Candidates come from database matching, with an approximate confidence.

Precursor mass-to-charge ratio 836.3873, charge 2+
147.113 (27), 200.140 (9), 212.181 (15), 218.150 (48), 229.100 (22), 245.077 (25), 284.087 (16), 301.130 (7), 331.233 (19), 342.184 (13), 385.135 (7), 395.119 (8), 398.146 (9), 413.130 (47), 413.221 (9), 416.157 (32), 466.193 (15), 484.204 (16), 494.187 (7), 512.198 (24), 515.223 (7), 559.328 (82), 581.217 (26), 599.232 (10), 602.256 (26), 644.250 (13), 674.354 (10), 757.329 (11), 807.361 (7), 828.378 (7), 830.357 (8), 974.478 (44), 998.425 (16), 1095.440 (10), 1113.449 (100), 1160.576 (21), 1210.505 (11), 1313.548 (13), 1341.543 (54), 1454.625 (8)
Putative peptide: [Gln->pyro-Glu]-QGDEVSVHYDPMIAK (99%)
Mass error: -0.6 ppm | Intensity explained: 87% | Backbone bonds with an ion: 11 of 14 | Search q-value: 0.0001 | Observed mass: 1670.760 Da
Interpreted peaks:
147.113  y1
200.140  y2-H2O
218.150  y2
229.100  int. PM
245.077  int. DE
284.087  b3
301.130  int. HY
331.233  y3
342.184  int. PMI
385.135  a4
395.119  b4-H2O
413.130  b4
413.221  int. PMIA
416.157  int. HYD
484.204  a5
494.187  b5-H2O
512.198  b5
515.223  int. VHYD
559.328  y5
581.217  b6-H2O
599.232  b6
674.354  y6
974.478  y8
998.425  b9
1095.440  b10-H2O
1113.449  b10
1160.576  y10
1210.505  b11
1313.548  a12
1341.543  b12
1454.625  b13

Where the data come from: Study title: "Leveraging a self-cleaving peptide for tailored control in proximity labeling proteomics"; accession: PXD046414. The biological source of the sample is Homo sapiens. Experimental condition: material: cells; extract: streptavidin pull-down of biotinylated proteins. Cleaved with trypsin. The peptides were measured on Q Exactive HF. Note that fragments of known charge are reported as if singly charged.